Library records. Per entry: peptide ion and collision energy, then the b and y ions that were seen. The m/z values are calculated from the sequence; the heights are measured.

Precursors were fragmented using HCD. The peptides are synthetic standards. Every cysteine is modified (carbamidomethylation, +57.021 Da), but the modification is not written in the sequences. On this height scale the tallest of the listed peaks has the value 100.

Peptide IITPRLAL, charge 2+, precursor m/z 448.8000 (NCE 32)
132.102 2 y(1)
227.175 16 b(2)
285.192 2 y(5)²⁺
328.223 2 b(3)
335.716 1 y(6)²⁺
383.253 3 b(7)²⁺
472.324 3 y(4)
569.377 39 y(5)
670.425 100 y(6)
765.498 6 b(7)
783.509 23 y(7)

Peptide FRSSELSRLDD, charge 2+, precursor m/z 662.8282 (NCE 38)
249.072 14 y(2)
304.177 25 b(2)
482.254 48 b(8)²⁺
518.257 5 y(4)
589.294 10 y(10)²⁺
596.309 100 b(10)²⁺
607.283 40 b(5)
718.373 21 y(6)
720.367 23 b(6)
807.400 11 b(7)
847.416 6 y(7)
934.448 22 y(8)
1021.480 72 y(9)

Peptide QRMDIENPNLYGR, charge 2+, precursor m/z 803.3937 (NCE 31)
175.119 31 y(1)
232.140 13 y(2)
285.167 18 b(2)
395.204 16 y(3)
416.207 7 b(3)
444.206 4 b(7)²⁺
492.732 4 b(8)²⁺
508.288 7 y(4)
531.234 98 b(4)
549.753 9 b(9)²⁺
606.296 11 b(10)²⁺
622.331 7 y(5)
644.318 9 b(5)
719.383 40 y(6)
739.364 11 y(12)²⁺
773.361 42 b(6)
833.426 56 y(7)
887.404 31 b(7)
962.469 27 y(8)
1075.553 100 y(9)
1098.500 7 b(9)
1190.580 20 y(10)
1211.584 16 b(10)
1321.620 38 y(11)
1374.647 4 b(11)
1431.669 20 b(12)

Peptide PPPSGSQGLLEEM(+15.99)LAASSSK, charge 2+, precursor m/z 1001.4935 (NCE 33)
147.113 9 y(1)
195.113 14 b(2)
234.145 18 y(2)
321.177 21 y(3)
379.198 3 b(4)
408.209 40 y(4)
436.219 1 b(5)
479.246 31 y(5)
523.251 3 b(6)
550.283 21 y(6)
651.310 7 b(7)
663.367 8 y(7)
708.331 2 b(8)
810.403 5 y(8)
821.415 16 b(9)
904.441 22 y(18)²⁺
934.499 23 b(10)
939.445 8 y(9)
952.967 100 y(19)²⁺
1063.542 15 b(11)
1068.488 7 y(10)
1181.572 8 y(11)
1192.584 9 b(12)
1294.656 2 y(12)
1339.620 7 b(13)
1351.677 6 y(13)
1452.704 2 b(14)
1807.874 3 y(18)

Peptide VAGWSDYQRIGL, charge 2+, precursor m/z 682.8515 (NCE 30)
132.102 5 y(1)
171.113 30 b(2)
189.123 7 y(2)
228.134 15 b(3)
302.207 2 y(3)
414.214 7 b(4)
458.309 15 y(4)
501.246 3 b(5)
532.251 4 b(9)²⁺
569.288 4 y(9)²⁺
586.367 15 y(5)
588.793 4 b(10)²⁺
597.799 1 y(10)²⁺
633.317 2 y(11)²⁺
749.430 28 y(6)
864.457 29 y(7)
951.489 100 y(8)
1063.496 4 b(9)
1137.569 9 y(9)
1176.580 2 b(10)
1194.590 38 y(10)
1265.627 10 y(11)